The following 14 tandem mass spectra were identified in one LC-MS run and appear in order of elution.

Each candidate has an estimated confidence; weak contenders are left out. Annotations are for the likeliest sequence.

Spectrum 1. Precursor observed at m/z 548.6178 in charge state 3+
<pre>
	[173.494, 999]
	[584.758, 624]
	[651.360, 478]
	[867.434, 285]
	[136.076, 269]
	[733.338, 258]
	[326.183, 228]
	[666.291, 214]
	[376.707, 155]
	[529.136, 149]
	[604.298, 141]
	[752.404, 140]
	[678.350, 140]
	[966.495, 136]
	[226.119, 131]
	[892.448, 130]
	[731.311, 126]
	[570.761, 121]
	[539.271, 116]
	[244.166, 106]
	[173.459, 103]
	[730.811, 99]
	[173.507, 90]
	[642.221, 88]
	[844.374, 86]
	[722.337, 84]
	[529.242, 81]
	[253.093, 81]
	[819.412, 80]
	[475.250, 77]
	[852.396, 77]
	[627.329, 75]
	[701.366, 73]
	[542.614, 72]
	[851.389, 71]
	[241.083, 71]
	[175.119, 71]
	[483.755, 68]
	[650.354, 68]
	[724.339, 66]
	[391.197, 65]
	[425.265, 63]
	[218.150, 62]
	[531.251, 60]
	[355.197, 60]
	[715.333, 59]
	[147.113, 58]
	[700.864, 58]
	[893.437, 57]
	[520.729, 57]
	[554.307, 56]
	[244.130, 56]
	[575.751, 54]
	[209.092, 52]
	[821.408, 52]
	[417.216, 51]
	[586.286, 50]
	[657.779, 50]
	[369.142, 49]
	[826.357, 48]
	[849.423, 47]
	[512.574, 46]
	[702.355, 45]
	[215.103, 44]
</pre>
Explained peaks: 651.360 y5, 867.434 y7, 326.183 y5 2+, 376.707 y6 2+, 752.404 y6, 678.350 b6, 966.495 y8, 226.119 b2-H2O, 892.448 b8, 627.329 y11 2+, 701.366 y12 2+ 13C, 542.614 precursor-H2O 3+, 175.119 y1, 483.755 y8 2+, 650.354 a6, 391.197 b3, 425.265 y3, 700.864 y12 2+, 554.307 y4, 244.130 b2, 849.423 y7-H2O
Rank 1: DKFTSVVDTPEHLR [high, 99%]
Elemental formula: C72H114N20O24
Explained intensity: 33%
Backbone bonds with an ion: 9 of 13
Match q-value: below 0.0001
Stretches of unproven order: D1-K2, T4-V6, H12-L13
Probably mixed in: HDC[Carboxymethyl]DLLREQYEEEQEAK, charge 4, m/z 548.99; its peaks: 147.113 y1, 218.150 y2, 253.093 b2, 475.250 y4, 529.136 b4, 604.298 y5, 642.221 b5, 733.338 y6

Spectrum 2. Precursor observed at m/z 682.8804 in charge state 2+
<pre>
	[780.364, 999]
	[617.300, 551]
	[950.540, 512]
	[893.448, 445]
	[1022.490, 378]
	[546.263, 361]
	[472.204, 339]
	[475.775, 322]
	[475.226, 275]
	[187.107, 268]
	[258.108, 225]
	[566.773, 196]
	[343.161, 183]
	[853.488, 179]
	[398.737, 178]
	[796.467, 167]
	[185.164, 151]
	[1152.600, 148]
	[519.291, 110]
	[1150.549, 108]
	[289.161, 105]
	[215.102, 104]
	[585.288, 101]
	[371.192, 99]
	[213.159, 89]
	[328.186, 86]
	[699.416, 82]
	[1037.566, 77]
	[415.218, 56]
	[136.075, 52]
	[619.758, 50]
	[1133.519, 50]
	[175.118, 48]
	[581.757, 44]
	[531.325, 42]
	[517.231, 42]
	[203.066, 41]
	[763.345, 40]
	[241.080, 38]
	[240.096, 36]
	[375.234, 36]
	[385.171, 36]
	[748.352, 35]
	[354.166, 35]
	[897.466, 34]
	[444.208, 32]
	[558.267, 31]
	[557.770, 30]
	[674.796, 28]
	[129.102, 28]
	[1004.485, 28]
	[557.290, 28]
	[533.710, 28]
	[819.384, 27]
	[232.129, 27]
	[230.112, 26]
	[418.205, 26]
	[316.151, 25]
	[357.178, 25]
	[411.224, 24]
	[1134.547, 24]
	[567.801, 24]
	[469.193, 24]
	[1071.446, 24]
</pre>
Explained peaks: 950.540 y10, 475.775 y10 2+, 853.488 y9, 398.737 y8 2+, 796.467 y8, 185.164 a2, 1152.600 y12, 519.291 y11 2+, 213.159 b2, 328.186 b3, 699.416 y7, 1037.566 y11, 415.218 b4, 175.118 y1, 531.325 y5, 375.234 y3, 316.151 int LDS, 567.801 y12-H2O 2+
Rank 1: VLDSPGPPAGVTVR [high, 99%]
Elemental formula: C60H101N17O19
Explained intensity: 29%
Backbone bonds with an ion: 9 of 13
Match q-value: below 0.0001
Stretches of unproven order: V1-L2, P8-A9, G10-V11, T12-V13
Probably mixed in: DVQELYAAGENR, charge 2, m/z 682.83; its peaks: 215.102 b2, 289.161 y2, 343.161 b3, 418.205 y3, 472.204 b4, 475.226 y4, 546.263 y5, 585.288 b5, 617.300 y6, 748.352 b6, 780.364 y7, 819.384 b7, 893.448 y8, 1022.490 y9, 1150.549 y10

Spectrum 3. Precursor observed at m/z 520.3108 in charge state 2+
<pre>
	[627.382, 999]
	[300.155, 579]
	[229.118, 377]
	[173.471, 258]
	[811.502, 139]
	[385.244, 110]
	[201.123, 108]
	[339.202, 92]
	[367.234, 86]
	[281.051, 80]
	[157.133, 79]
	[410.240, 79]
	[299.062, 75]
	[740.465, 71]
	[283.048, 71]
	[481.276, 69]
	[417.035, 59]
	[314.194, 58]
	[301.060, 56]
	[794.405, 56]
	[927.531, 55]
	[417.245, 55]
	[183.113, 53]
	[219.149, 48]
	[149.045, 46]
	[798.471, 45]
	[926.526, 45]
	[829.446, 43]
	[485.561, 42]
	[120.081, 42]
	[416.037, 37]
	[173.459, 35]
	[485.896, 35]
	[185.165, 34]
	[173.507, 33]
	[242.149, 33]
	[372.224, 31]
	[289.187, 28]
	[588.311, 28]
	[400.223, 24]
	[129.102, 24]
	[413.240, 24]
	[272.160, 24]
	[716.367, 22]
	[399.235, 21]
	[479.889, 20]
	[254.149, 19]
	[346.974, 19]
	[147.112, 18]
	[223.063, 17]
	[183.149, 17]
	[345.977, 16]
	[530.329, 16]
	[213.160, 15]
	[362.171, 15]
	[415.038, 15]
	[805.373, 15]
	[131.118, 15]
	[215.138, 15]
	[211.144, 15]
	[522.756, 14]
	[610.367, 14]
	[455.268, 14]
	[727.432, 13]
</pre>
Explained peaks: 627.382 y6, 300.155 b3, 229.118 b2, 811.502 y8, 385.244 a4, 201.123 a2, 339.202 int PIQ, 410.240 int PIQA, 740.465 y7, 481.276 int PIQAA, 314.194 y6 2+, 417.245 y4, 926.526 y9, 242.149 int IQ, 289.187 y3, 400.223 y4-NH3, 129.102 y1-H2O, 413.240 b4, 272.160 a3, 399.235 y4-H2O, 147.112 y1, 183.149 int IP-CO, 530.329 y5, 211.144 int IP
Rank 1: LDAIPIQAAK [high, 99%]
Elemental formula: C47H82N12O14
Explained intensity: 64%
Backbone bonds with an ion: 8 of 9
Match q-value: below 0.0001
Stretches of unproven order: none

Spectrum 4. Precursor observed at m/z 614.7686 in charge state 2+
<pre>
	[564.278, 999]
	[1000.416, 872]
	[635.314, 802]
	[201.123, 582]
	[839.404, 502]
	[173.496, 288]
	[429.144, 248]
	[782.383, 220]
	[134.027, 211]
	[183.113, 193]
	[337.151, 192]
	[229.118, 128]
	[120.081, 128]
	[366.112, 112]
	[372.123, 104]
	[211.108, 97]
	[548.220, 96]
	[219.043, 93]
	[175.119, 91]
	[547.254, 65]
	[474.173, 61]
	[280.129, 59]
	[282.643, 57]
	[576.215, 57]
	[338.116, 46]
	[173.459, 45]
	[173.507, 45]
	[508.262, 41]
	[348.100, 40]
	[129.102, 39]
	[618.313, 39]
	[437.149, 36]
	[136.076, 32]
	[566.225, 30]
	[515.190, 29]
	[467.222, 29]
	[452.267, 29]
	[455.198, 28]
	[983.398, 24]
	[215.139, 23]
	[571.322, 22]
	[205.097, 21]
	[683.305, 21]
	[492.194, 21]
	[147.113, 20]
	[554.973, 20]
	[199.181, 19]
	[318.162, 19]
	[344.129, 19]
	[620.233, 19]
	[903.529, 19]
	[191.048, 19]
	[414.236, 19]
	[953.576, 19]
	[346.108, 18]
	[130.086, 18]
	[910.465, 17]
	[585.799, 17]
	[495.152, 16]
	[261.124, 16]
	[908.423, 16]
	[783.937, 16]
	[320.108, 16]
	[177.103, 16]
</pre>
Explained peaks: 564.278 y4, 1000.416 y8, 635.314 y5, 201.123 a2, 839.404 y7, 429.144 b4-H2O, 782.383 y6, 229.118 b2, 120.081 F immonium, 366.112 int C[Carboxymethyl]GF, 372.123 b3-H2O, 211.108 b2-H2O, 219.043 int C[Carboxymethyl]G, 175.119 y1, 547.254 y4-NH3, 576.215 b5-H2O, 437.149 int C[Carboxymethyl]GFA, 136.076 Y immonium, 467.222 y3, 983.398 y8-NH3, 205.097 int GF, 318.162 y5 2+, 191.048 int C[Carboxymethyl]G-CO, 261.124 int PY, 177.103 int GF-CO
Rank 1: EVC[Carboxymethyl]GFAPYER [high, 99%]
Elemental formula: C54H77N13O18S
Explained intensity: 73%
Backbone bonds with an ion: 7 of 9
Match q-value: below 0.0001
Stretches of unproven order: E1-V2, Y8-E9

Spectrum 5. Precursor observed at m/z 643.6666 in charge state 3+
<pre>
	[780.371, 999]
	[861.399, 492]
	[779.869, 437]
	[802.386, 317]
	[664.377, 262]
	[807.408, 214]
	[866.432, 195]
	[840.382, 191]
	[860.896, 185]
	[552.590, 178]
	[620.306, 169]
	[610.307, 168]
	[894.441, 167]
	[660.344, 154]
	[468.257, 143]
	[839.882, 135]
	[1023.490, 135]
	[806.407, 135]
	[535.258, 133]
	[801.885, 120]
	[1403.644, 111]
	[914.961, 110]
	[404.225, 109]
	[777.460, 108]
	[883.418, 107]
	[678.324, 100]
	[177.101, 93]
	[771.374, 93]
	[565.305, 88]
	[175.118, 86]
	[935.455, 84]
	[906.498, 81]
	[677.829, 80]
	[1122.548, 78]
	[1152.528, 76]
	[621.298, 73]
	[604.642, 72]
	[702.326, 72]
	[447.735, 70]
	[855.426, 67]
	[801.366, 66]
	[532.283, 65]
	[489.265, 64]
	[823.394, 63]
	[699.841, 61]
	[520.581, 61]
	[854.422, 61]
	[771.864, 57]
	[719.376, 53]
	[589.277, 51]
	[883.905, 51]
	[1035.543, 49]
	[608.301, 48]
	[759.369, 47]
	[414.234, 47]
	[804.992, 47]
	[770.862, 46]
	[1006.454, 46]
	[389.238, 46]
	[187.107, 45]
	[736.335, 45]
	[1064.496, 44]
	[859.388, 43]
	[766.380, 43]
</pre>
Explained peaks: 780.371 y13-NH3 2+, 779.869 y13-H2O 2+, 664.377 b6, 807.408 y6, 894.441 y7, 660.344 y5, 468.257 b4, 1023.490 y8, 404.225 y3, 777.460 b7, 565.305 b5, 175.118 y1, 906.498 b8, 1152.528 y9, 532.283 y4, 1035.543 b9, 1006.454 y8-NH3, 389.238 b7 2+
Rank 1: RVPDPVLEESFQQTQR [high, 99%]
Elemental formula: C83H133N25O28
Explained intensity: 41%
Backbone bonds with an ion: 11 of 15
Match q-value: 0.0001
Stretches of unproven order: R1-D4, T14-Q15

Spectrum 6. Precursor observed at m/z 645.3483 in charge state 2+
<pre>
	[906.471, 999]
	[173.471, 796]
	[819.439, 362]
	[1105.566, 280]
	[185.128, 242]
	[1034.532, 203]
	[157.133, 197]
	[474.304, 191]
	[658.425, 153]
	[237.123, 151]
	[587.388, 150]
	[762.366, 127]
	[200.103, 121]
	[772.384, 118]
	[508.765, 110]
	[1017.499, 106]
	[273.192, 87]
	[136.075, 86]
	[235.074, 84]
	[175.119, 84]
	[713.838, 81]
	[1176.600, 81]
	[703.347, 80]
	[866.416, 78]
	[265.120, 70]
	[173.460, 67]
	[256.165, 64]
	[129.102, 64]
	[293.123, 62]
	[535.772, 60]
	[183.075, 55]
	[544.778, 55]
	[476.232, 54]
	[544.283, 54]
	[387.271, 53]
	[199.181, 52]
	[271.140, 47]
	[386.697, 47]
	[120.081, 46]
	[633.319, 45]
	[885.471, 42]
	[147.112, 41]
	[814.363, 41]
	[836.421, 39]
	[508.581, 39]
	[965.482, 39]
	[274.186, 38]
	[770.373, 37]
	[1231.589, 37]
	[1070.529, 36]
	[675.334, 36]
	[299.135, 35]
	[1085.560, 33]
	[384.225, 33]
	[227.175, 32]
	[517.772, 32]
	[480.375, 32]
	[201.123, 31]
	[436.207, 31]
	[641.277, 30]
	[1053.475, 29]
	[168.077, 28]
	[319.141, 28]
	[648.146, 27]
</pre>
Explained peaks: 906.471 y8, 819.439 y7, 1105.566 y10, 185.128 b2, 1034.532 y9, 157.133 a2, 474.304 y4, 658.425 y6, 587.388 y5, 200.103 int AQ, 508.765 y9-H2O 2+, 1017.499 y9-NH3, 175.119 y1, 1176.600 y11, 256.165 b3, 544.778 y10-NH3 2+, 544.283 y10-H2O 2+, 387.271 y3, 271.140 int AAQ, 274.186 y2, 384.225 b4, 517.772 y9 2+, 201.123 int LS
Rank 1: LAAQSC[Carboxymethyl]ALSLVR [high, 99%]
Elemental formula: C54H96N16O18S
Explained intensity: 55%
Backbone bonds with an ion: 11 of 11
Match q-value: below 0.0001
Stretches of unproven order: none

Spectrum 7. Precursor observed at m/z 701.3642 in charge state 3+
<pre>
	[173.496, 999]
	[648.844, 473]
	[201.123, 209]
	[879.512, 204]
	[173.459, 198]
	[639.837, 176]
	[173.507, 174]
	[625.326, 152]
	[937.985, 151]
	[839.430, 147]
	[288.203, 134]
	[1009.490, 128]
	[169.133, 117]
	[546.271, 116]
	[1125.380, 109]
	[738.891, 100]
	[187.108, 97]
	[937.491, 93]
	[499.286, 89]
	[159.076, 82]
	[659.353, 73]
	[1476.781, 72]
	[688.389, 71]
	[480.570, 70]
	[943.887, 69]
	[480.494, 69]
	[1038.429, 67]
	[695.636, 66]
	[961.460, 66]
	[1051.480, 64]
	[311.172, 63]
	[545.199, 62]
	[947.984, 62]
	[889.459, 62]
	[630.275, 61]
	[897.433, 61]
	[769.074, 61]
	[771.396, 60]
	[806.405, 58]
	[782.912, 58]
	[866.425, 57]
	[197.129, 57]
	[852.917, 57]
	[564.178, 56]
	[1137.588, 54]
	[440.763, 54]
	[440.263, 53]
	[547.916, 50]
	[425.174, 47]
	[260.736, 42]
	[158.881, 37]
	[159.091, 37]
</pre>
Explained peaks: 201.123 a2, 879.512 y8, 625.326 y17 3+, 937.985 y17 2+ 13C, 839.430 y15 2+, 738.891 y13 2+, 937.491 y17 2+, 1476.781 y13, 1137.588 y10, 440.763 y8 2+ 13C, 440.263 y8 2+
Rank 1: DIPVNSPELEEPLNHSIAK [fairly high, 90%]
Elemental formula: C92H148N24O32
Explained intensity: 22%
Backbone bonds with an ion: 5 of 18
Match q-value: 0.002
Stretches of unproven order: D1-I2, P3-V4, N5-S6, P7-L9, P12-K19

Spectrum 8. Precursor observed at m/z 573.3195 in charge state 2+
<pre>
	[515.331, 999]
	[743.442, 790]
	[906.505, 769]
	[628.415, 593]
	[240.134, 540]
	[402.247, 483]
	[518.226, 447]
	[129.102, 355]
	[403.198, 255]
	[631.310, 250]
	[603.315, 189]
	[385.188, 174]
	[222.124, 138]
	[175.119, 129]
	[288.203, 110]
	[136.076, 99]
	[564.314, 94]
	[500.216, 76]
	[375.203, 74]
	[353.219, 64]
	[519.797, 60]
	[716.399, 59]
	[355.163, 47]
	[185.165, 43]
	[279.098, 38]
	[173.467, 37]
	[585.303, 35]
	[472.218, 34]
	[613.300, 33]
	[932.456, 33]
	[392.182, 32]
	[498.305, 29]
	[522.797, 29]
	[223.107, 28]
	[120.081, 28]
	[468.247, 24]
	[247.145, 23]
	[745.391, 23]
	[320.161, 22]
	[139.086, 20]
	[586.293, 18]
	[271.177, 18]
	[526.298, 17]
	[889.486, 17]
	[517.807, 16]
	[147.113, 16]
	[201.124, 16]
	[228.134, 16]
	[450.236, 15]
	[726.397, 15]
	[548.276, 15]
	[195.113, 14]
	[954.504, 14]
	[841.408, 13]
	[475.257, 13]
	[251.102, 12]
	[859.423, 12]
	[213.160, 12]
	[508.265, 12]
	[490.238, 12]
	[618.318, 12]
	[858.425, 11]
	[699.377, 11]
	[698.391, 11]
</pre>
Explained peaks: 515.331 y4, 743.442 y6, 906.505 y7, 628.415 y5, 240.134 b2, 402.247 y3, 518.226 b4, 403.198 b3, 631.310 b5, 603.315 a5, 385.188 b3-H2O, 222.124 b2-H2O, 175.119 y1, 288.203 y2, 136.076 Y immonium, 564.314 precursor-H2O 2+, 500.216 b4-H2O, 375.203 a3, 279.098 int YD, 613.300 b5-H2O, 392.182 int YDI, 498.305 y4-NH3, 223.107 b2-NH3, 271.177 y2-NH3, 889.486 y7-NH3, 517.807 y8 2+, 228.134 int IN, 841.408 b7-NH3, 251.102 b4-NH3 2+
Rank 1: [Gln->pyro-Glu]-QKYDIINLR [high, 99%]
Elemental formula: C52H84N14O15
Explained intensity: 85%
Backbone bonds with an ion: 8 of 8
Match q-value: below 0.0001
Stretches of unproven order: none

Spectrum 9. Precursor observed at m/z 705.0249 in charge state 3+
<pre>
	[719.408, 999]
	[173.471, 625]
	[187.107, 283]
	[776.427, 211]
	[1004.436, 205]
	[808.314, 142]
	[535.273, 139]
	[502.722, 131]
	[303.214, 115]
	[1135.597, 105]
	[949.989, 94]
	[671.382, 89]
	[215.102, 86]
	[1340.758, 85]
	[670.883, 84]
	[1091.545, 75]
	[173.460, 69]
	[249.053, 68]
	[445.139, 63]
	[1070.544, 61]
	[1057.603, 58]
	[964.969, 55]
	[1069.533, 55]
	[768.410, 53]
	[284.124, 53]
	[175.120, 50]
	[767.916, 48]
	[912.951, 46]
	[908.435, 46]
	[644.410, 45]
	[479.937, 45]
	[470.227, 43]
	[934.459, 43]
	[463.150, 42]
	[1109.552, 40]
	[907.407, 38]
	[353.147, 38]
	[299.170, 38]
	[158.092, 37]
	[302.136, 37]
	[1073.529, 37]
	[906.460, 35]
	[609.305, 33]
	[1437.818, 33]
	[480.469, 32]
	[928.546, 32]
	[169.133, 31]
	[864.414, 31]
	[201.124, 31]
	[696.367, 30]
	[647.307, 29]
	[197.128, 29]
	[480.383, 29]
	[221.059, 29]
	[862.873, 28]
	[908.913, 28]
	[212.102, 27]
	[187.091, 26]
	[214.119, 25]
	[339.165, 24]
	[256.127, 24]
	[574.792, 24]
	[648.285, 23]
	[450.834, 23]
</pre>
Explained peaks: 719.408 y13 2+, 187.107 a2, 776.427 y14 2+, 303.214 y2, 949.989 y17 2+, 671.382 y12 2+ 13C, 215.102 b2, 1340.758 y12, 670.883 y12 2+, 249.053 int SC[Carboxymethyl], 445.139 b4-H2O, 1057.603 y9, 284.124 b3-H2O, 175.120 y1, 767.916 y14-NH3 2+, 644.410 y5, 463.150 b4, 158.092 y1-NH3, 302.136 b3, 1437.818 y13, 221.059 int SC[Carboxymethyl]-CO, 212.102 int NP, 214.119 int VN
Rank 1: DVSC[Carboxymethyl]VNPPSVENAVILDKR [high, 99%]
Elemental formula: C89H149N25O32S
Explained intensity: 50%
Backbone bonds with an ion: 10 of 18
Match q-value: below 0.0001
Stretches of unproven order: D1-V2, P8-V10, E11-V14, I15-D17

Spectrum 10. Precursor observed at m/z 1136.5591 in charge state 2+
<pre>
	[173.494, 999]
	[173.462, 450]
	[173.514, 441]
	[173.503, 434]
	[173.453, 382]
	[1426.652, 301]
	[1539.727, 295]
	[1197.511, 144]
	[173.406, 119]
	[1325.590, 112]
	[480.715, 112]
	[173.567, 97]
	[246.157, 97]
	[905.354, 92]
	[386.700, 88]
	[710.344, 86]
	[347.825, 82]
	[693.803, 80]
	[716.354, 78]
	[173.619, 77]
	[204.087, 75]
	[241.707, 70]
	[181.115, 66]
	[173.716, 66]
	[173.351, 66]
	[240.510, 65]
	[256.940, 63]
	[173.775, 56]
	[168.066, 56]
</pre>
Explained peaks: 1426.652 y12, 1539.727 y13, 1325.590 y11, 246.157 y2, 710.344 y6, 716.354 b7-NH3
Rank 1: ATLGYNILTQEETQSVYDAR [fairly high, 90%]
Elemental formula: C98H154N26O36
Explained intensity: 19%
Backbone bonds with an ion: 5 of 19
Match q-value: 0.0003
Stretches of unproven order: A1-I7, Q10-Q14, S15-D18, A19-R20

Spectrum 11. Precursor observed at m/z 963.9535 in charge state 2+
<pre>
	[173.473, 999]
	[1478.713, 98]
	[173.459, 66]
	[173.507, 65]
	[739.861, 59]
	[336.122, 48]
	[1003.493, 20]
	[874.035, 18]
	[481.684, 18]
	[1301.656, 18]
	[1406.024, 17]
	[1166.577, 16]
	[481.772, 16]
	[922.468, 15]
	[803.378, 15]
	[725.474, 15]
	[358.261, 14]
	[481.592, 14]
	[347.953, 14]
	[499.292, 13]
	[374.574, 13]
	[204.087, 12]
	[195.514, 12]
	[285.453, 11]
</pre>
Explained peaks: 1478.713 y12, 739.861 y12 2+, 336.122 b3, 1003.493 y8, 1166.577 y9, 803.378 y6
Rank 1: DGYIPSQYSLQNWEAR [fairly high, 90%]
Elemental formula: C86H123N23O28
Explained intensity: 16%
Backbone bonds with an ion: 5 of 15
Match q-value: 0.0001
Stretches of unproven order: D1-Y3, P5-Q7, S9-L10, Q11-R16

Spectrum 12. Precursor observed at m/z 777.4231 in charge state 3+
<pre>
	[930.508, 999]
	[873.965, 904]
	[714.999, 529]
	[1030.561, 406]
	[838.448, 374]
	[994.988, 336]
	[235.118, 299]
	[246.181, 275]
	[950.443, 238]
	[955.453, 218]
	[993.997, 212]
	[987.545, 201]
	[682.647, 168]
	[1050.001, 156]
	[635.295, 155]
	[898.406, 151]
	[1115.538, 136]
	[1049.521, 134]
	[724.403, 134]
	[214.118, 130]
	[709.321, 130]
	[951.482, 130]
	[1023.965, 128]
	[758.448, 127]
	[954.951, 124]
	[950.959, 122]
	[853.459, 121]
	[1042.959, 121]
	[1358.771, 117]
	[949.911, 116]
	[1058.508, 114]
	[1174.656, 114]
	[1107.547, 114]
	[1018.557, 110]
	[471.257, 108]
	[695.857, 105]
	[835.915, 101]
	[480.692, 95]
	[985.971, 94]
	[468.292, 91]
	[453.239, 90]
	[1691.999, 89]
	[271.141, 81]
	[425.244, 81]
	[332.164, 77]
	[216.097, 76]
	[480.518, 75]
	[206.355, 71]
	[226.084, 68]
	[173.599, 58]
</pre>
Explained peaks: 930.508 y17 2+, 873.965 y16 2+, 1030.561 y19 2+, 838.448 y15 2+, 246.181 y2, 955.453 b10-NH3, 635.295 y5-NH3, 1358.771 y12, 1174.656 y10, 1018.557 y8, 471.257 b5, 453.239 y7 2+, 271.141 b3, 216.097 int QS
Rank 1: AAQSLLAC[Carboxymethyl]GVALGVLRPNYEVK [fairly high, 90%]
Elemental formula: C103H172N28O31S
Explained intensity: 44%
Backbone bonds with an ion: 9 of 21
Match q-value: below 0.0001
Stretches of unproven order: A1-Q3, S4-L5, C8-V10, A11-L12, G13-V14, R16-E20, V21-K22

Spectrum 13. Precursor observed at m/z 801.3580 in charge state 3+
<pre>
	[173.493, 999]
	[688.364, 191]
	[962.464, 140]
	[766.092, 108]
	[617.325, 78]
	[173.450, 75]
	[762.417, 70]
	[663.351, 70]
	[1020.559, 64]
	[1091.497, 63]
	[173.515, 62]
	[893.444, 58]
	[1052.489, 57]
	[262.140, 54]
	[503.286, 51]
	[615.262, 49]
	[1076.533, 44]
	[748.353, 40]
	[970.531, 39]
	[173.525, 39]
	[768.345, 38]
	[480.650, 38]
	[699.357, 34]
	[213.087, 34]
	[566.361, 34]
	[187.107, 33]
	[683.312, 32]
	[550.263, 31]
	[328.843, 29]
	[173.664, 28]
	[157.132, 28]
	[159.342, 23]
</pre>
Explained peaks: 688.364 y6, 962.464 y8, 617.325 y5, 1091.497 y9, 262.140 y2, 503.286 y4, 615.262 b6-H2O
Rank 1: SSTEDLLFSDDTEC[Carboxymethyl]LANLQDK [fairly high, 90%]
Elemental formula: C99H156N24O43S
Explained intensity: 23%
Backbone bonds with an ion: 6 of 20
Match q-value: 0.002
Stretches of unproven order: S1-T12, C14-L15, L18-Q19, D20-K21

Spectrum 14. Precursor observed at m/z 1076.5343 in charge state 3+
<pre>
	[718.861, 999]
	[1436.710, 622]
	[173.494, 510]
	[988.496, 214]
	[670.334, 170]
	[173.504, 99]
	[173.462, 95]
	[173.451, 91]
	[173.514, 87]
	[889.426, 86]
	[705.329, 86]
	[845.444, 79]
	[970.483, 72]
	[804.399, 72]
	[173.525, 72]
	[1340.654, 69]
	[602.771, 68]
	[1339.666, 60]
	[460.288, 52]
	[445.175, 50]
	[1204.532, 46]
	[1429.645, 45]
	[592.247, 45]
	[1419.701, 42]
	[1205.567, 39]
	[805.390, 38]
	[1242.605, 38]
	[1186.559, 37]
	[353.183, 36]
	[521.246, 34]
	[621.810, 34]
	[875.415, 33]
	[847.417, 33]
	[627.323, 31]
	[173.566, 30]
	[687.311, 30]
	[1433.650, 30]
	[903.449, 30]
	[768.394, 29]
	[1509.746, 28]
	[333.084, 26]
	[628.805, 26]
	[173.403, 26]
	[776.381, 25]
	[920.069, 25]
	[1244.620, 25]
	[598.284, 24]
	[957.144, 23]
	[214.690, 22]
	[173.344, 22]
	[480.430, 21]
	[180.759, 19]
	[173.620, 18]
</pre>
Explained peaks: 718.861 y13 2+, 1436.710 y13, 988.496 b11, 670.334 y12 2+, 889.426 b10, 705.329 int PSVC[Carboxymethyl]FL, 970.483 b11-H2O, 1340.654 y25-NH3 2+, 1339.666 y12, 460.288 y4, 445.175 int PSVC[Carboxymethyl], 592.247 int PSVC[Carboxymethyl]F, 1242.605 y11, 521.246 int VC[Carboxymethyl]FL, 621.810 y11 2+, 903.449 y8, 768.394 y14 2+
Rank 1: VLSSSGSEAAVPSVC[Carboxymethyl]FLVPPPNQEAQDAITR [fairly high, 90%]
Elemental formula: C139H223N37O49S
Explained intensity: 58%
Backbone bonds with an ion: 8 of 30
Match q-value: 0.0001
Stretches of unproven order: V1-A10, P12-L17, P21-Q23, E24-D27, A28-R31

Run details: Organism: Sus scrofa. Experimental condition: material: vocal fold; treatment: native (not decellularized). Enzymatic digestion was performed using trypsin. The mass spectrometer was Orbitrap Fusion.